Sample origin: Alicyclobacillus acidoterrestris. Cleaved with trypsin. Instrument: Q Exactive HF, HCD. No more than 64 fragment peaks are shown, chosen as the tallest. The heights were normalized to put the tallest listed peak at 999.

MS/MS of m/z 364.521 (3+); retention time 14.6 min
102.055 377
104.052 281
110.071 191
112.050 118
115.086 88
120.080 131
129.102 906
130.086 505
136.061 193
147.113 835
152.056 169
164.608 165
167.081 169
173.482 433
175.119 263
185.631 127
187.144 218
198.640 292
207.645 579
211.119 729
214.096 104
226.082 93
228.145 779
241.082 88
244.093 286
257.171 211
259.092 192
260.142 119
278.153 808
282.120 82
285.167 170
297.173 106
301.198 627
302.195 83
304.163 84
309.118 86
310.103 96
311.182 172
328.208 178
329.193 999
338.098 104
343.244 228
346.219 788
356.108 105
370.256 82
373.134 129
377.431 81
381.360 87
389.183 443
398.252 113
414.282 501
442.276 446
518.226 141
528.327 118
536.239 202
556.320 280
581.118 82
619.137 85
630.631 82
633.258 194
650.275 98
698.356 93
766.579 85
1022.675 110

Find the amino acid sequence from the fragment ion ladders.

Precursor m/z = 364.521, charge = 3+, neutral mass = 1090.541 Da.

Here is the y series, read from the C-terminus and starting from water plus a proton (19.018):
y1 147.113: +128.095 = K
y2 278.153: +131.040 = M
y4 536.239: +258.086 = a gap consistent with E + E
y5 650.275: +114.036 = N
Remainder from the last y ion to MH+: 441.27 = unidentified residues

Stepping through the b ions from the N-terminus, beginning from a proton (1.007):
b2 228.145: +227.138 = a gap (could be A + R, or L/I + N, or Q + V, in either order)
b3 329.193: +101.048 = T
b4 442.276: +113.083 = L/I
b5 556.320: +114.044 = N

Putting the steps together: <gap 227.138>TLN<gap 258.086>MK. This is not a full sequence. Each L may be isoleucine.

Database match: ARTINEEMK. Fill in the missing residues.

227.138: AR, 227.138 by calculation
258.086: EE, 258.085 by calculation
Whole peptide: calculated 1090.544 Da, measured 1090.541.

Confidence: 0.99
Interpreted peaks:
mz,ion
102.055,Imm-E
104.052,Imm-M
129.102,y(1)-H2O
130.086,y(1)-NH3
147.113,y(1)
211.119,b(2)-NH3
226.082,NE-H2O internal
228.145,b(2)
241.082,EE-H2O internal
244.093,NE internal
259.092,EE internal
260.142,y(2)-H2O
278.153,y(2)
301.198,a(3)
311.182,b(3)-H2O
329.193,b(3)
373.134,NEE internal
389.183,y(3)-H2O
414.282,a(4)
442.276,b(4)
518.226,y(4)-H2O
528.327,a(5)
536.239,y(4)
556.320,b(5)
633.258,y(5)-NH3
650.275,y(5)